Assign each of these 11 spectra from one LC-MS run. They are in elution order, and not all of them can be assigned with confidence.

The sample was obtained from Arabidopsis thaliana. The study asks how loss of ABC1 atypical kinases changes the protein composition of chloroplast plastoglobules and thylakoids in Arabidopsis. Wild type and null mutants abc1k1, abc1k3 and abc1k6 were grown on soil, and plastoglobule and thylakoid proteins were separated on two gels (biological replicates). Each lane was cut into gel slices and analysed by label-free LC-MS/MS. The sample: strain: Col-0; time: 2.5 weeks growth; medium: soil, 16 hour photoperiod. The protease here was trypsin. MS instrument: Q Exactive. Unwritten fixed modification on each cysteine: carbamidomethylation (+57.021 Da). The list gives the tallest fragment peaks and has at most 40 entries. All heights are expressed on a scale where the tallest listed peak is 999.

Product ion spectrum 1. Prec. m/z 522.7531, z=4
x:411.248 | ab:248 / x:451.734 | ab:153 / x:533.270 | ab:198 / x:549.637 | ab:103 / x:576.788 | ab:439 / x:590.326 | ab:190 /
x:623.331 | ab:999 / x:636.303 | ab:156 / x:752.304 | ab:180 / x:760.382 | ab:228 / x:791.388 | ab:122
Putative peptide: YESKEDLASYAAHPDHVR
Confidence: highly likely, 90%
Ions assigned: y3 411.248; y8++ 451.734; y9++ 533.270; y10++ 576.788; y5 623.331; b6 752.304; y6 760.382

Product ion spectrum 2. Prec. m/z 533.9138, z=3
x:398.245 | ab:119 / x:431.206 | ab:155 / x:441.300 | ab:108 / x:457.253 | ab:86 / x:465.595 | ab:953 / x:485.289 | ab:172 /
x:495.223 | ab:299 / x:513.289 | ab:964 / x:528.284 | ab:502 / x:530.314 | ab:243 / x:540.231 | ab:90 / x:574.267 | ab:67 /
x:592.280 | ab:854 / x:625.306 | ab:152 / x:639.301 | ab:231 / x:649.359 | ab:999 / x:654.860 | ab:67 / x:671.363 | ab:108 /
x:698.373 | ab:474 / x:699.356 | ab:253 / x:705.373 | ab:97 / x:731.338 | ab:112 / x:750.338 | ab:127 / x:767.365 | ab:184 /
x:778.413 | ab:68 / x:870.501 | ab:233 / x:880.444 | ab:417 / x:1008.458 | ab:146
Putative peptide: unassigned

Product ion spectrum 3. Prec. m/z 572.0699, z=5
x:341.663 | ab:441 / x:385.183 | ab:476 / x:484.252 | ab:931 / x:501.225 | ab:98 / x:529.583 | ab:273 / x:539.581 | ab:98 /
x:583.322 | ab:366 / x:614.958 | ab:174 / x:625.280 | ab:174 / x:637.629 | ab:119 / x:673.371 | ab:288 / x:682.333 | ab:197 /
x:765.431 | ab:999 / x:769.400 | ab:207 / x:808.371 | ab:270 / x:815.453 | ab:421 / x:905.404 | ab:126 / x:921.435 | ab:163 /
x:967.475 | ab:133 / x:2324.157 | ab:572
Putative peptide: none found

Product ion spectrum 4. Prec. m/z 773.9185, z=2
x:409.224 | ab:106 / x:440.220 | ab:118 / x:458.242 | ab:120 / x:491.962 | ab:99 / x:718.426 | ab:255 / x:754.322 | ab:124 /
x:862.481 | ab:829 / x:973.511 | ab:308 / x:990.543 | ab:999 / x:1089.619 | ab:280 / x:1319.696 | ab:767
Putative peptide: VQETVQGSPLVYAR
Confidence: highly likely, 90%
Ions assigned: y3 409.224; b4-H2O 440.220; y6 718.426; y8 862.481; y9-NH3 973.511; y9 990.543; y10 1089.619; y12 1319.696

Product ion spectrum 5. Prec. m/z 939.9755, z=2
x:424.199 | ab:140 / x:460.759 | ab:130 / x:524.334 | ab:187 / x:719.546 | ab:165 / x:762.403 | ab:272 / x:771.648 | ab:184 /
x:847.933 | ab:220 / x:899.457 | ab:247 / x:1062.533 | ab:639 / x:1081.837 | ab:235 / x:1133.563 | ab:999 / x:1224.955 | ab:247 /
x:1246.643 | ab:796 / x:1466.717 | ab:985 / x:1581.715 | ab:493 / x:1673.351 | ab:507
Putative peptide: ANLNGYLAYHTGQSLEK
Confidence: highly likely, 90%
Ions assigned: y7 762.403; y8 899.457; y9 1062.533; y10 1133.563; y11 1246.643; y13 1466.717

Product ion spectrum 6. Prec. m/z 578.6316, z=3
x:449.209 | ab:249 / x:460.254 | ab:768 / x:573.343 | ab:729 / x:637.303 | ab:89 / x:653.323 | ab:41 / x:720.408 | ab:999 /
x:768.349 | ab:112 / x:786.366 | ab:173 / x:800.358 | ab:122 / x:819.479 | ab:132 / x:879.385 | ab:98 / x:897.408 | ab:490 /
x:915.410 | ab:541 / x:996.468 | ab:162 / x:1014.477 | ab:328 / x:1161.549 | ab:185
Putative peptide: EKINGEDEVFIGDIR
Confidence: highly likely, 90%
Ions assigned: y4 460.254; y5 573.343; b6-H2O 653.323; y6 720.408; b7 786.366; y7 819.479; b8-H2O 897.408; b8 915.410; b9-H2O 996.468; b9 1014.477; b10 1161.549

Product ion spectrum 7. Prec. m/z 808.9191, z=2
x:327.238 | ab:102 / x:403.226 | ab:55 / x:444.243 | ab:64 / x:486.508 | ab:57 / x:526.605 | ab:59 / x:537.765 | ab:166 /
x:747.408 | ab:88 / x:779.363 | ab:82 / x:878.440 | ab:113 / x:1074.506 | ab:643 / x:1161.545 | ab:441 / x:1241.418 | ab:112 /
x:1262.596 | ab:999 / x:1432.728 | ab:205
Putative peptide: AIGITSPDDFGVAEPK
Confidence: highly likely, 90%
Ions assigned: y4 444.243; y10++ 537.765; y7 747.408; b11 1074.506; y11 1161.545; y12 1262.596

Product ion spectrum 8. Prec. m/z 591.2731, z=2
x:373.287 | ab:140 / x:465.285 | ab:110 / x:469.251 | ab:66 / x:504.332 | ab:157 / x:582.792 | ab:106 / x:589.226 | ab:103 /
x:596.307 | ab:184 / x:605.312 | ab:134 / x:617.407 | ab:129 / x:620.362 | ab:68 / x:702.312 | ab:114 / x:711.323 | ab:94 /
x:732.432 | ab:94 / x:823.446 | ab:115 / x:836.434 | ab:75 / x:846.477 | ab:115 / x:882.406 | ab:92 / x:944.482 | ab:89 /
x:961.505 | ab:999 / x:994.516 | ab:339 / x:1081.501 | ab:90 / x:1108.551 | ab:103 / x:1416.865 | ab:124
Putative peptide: unidentified

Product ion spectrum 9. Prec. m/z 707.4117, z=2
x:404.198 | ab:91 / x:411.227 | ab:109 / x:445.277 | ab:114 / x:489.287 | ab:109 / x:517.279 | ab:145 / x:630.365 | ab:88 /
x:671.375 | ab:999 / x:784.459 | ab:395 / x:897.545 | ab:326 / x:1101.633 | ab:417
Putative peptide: not identified

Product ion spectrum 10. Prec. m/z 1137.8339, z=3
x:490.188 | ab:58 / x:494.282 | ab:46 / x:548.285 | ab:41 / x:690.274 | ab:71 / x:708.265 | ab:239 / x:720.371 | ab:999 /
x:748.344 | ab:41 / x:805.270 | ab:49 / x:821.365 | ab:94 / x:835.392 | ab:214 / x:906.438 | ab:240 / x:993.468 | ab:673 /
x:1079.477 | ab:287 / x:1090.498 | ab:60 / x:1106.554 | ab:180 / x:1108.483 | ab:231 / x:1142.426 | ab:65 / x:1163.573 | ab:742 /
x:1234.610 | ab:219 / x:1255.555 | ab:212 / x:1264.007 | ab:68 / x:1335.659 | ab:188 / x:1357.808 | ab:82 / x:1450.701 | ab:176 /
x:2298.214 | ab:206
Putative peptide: no peptide assigned

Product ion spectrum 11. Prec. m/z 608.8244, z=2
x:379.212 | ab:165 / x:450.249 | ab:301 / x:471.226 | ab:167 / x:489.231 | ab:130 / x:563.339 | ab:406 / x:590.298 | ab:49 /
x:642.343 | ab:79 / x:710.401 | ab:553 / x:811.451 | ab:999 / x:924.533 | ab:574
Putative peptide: EYLTFLAGFR
Confidence: almost certain, 99%
Ions assigned: y3 379.212; y4 450.249; b4-H2O 489.231; y5 563.339; y6 710.401; y7 811.451; y8 924.533